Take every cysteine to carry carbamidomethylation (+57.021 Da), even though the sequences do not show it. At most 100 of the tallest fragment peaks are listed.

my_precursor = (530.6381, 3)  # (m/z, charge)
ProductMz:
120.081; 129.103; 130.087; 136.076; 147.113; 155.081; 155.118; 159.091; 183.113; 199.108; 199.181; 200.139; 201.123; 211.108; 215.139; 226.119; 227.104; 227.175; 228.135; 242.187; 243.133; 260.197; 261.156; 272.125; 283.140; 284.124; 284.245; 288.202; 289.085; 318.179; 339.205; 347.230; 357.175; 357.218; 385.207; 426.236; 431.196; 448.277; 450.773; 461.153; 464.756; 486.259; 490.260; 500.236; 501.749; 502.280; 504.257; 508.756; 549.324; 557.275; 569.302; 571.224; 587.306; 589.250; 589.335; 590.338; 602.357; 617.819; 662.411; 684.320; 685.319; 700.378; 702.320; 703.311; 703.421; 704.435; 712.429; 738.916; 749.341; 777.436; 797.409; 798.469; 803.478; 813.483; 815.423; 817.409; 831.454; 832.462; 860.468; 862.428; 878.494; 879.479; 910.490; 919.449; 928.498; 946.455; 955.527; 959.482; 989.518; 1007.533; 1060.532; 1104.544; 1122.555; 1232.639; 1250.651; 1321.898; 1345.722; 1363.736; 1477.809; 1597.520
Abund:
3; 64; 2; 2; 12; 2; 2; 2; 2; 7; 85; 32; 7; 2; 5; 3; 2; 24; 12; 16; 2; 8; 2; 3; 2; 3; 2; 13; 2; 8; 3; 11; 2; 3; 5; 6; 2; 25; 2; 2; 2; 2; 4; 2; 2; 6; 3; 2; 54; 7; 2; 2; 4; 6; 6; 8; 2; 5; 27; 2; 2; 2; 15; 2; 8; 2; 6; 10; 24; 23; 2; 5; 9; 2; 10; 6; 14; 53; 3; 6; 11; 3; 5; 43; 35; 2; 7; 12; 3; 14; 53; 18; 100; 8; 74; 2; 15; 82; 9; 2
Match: LILKDETDLTTSLK
Probability correct: 99%
PTMs: none; Elemental formula: C70H124N16O25; Theoretical neutral mass: 1588.8924 Da; Error: +0.1 ppm; Bonds covered: 13 of 13; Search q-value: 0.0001; Protein match: Anamorsin homolog (LOC113501202, A0A7E5WCE2); Taxon: Trichoplusia ni; Observed mass: 1588.892 Da
Annotated peaks: y10 1122.555 | a2 199.181 | y12 1363.736 | y11 1250.651 | y1-18 129.103 | y5 549.324 | b8 928.498 | y6 662.411 | y4 448.277 | b2 227.175 | y7 777.436 | y10-18 1104.544 | y2-18 242.187 | y12-18 1345.722 | y9 1007.533 | y1 147.113 | y8 878.494 | y3 347.230 | y13^2 738.916 | y2 260.197 | y11-18 1232.639 | int SL 201.123 | b6 712.429 | int LT 215.139 | b8-18 910.490 | y8-18 860.468 | y9-18 989.518 | int SL-18 183.113 | b8^2 464.756 | b7 813.483 | int LKDE 486.259 | int DETD 461.153 | y1-17 130.087

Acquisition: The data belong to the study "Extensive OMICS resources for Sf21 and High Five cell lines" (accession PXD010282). Organisms in this study: Spodoptera frugiperda and Trichoplusia ni. Experimental condition: strain: High Five; material: cells; extract: tryptic peptides, high pH reversed-phase prefractionated; method: MaxQuant Andromeda peak list, HCD FTMS. Protease: trypsin. The peak lists were processed by MaxQuant, which moves fragments of known charge to their 1+ m/z.